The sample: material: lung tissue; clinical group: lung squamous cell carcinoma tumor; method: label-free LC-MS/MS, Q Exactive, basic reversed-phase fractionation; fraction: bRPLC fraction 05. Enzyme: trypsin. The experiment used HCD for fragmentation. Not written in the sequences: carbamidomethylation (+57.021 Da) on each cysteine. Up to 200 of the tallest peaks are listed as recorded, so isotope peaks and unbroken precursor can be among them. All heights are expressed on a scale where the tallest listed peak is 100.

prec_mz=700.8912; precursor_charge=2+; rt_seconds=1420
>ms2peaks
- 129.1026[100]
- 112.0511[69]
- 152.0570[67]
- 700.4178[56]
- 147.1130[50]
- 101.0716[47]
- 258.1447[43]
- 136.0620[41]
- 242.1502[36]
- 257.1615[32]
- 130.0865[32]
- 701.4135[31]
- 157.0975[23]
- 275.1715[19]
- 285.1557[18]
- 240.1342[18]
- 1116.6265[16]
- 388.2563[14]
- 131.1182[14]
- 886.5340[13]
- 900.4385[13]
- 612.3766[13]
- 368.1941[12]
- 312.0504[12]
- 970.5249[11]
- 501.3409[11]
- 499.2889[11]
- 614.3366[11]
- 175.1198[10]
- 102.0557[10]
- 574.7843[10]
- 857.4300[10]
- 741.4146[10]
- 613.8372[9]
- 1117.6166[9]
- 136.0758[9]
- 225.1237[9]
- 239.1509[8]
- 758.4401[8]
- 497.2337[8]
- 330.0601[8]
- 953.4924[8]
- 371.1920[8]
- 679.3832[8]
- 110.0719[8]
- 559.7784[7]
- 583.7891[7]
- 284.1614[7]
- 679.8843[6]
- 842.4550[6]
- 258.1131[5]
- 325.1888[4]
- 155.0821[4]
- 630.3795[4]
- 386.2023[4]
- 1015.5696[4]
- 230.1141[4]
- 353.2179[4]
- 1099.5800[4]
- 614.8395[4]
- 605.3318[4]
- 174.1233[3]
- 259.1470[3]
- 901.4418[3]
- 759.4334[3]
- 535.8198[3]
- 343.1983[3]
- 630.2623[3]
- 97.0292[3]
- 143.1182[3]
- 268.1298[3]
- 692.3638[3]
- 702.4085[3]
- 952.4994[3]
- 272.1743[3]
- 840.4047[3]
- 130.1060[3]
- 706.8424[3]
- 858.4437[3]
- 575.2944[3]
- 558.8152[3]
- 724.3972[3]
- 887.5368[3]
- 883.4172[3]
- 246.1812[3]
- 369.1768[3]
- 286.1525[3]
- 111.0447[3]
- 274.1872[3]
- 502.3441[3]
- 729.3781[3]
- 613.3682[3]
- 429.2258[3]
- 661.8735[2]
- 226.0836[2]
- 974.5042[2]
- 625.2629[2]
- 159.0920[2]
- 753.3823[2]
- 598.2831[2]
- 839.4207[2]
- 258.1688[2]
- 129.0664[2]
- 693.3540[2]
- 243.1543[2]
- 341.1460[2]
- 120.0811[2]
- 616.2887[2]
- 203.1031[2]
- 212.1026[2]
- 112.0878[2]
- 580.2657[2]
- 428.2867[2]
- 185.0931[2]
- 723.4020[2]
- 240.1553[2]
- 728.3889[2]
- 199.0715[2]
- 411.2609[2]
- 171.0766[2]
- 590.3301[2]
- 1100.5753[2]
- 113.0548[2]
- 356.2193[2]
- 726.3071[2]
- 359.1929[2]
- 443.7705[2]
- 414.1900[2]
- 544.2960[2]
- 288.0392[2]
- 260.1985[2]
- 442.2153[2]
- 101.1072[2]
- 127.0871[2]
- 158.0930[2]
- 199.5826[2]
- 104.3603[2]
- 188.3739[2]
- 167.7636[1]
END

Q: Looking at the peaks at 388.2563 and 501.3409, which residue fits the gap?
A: For a gap of 113.0846, the match is leucine or isoleucine (L/I), with residue mass 113.0841.

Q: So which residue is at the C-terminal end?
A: Residue: lysine (K).

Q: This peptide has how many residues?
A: Length: 11 residues.

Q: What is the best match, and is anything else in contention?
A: [Carbamyl]-LQTEKQELLQK
P(correct): 99%

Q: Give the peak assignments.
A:
101.0716 → imm(Q)
101.1072 → imm(K)
102.0557 → imm(E)
129.1026 → a1
130.0865 → y1-NH3
130.1060 → a1 13C
147.1130 → y1
157.0975 → b1
212.1026 → int. QT-H2O
230.1141 → int. QT
242.1502 → int. LQ
243.1543 → int. LQ 13C
257.1615 → a2
258.1447 → y2-NH3
259.1470 → y2-NH3 13C
268.1298 → b2-NH3
275.1715 → y2
285.1557 → b2
356.2193 → int. ELL
359.1929 → int. TEK
368.1941 → b3-H2O
369.1768 → b3-NH3
371.1920 → int. QEL
386.2023 → b3
388.2563 → y3
442.2153 → b7-NH3++
443.7705 → y7++
497.2337 → b4-H2O
499.2889 → y8-H2O++
501.3409 → y4
502.3441 → y4 13C
558.8152 → y9++
612.3766 → y5-H2O
613.8372 → y10-H2O++
614.3366 → y10-NH3++
614.8395 → y10-NH3++ 13C
630.3795 → y5
741.4146 → y6-NH3
753.3823 → b6-H2O
758.4401 → y6
883.4172 → b7-NH3
886.5340 → y7
887.5368 → y7 13C
900.4385 → b7
901.4418 → b7 13C
1015.5696 → y8
1116.6265 → y9